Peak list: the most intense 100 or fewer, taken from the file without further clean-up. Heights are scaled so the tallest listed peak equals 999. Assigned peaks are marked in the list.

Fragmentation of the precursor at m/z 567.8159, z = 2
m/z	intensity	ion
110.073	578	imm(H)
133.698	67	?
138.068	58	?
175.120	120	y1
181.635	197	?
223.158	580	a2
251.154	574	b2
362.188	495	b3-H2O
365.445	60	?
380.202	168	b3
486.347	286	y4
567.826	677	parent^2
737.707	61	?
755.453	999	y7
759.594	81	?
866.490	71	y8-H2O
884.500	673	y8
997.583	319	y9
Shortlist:
  HLEPGDVLVR 99%
Chemical formula: C50H83N15O15
Monoisotopic mass: 1133.6193 Da
Precursor error: -1.8 ppm
Neutral mass: 1133.617 Da
Order not shown by the fragments: P4-D6, V7-V9

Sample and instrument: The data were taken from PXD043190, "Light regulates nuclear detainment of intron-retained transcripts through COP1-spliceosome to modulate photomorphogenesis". Derived from Arabidopsis thaliana. Protein digestion was performed with trypsin. The instrument was Orbitrap Fusion, and the fragmentation method was HCD.